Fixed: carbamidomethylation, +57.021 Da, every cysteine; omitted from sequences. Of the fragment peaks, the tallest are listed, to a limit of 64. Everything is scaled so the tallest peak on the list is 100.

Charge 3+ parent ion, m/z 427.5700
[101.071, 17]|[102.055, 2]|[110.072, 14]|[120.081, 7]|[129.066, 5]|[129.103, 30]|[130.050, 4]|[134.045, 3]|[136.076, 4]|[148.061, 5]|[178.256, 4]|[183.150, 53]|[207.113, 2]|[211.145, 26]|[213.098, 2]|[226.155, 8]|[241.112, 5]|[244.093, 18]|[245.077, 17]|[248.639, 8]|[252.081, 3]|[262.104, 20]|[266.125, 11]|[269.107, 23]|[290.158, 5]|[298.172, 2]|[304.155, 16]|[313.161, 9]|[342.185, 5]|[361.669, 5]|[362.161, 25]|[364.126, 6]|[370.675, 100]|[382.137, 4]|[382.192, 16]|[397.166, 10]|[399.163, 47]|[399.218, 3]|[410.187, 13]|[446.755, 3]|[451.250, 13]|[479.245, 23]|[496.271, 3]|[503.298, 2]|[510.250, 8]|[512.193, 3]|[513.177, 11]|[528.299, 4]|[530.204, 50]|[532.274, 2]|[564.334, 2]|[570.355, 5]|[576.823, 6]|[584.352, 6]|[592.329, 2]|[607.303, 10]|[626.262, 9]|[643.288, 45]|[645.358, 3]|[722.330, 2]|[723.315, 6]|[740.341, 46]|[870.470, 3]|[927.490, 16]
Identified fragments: 148.061 = y1 +E, 532.274 = y4 +RDL, 645.358 = y5 +I, 870.470 = y7 +PQ, 927.490 = y8 +G, 528.299 = y9 2+ +K, 576.823 = y10 2+ +P, 129.066 = b2 +GA, 130.050 = y1-H2O, 101.071 = a2, 102.055 = imm. E
Interpretation: GAPKGPQIRDLE (0.90)
Mods: none | Calculated mass: 1279.6884 Da | Precursor error: -0.2 ppm | Matched intensity: 8% | Bond coverage: 7 of 11 | Neutral mass: 1279.688 Da | Cleavage: one end was not made by the enzyme | Order not shown by the fragments: G1-A2, P6-Q7, R9-L11

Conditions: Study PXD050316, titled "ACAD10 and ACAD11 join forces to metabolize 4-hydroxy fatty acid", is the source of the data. Sample: Homo sapiens. Recorded for this sample: material: cell lysate affinity pull-down; extract: anti-HA pull-down. Digestion: Glu-C. Which instrument and fragmentation? Orbitrap Fusion Lumos and HCD.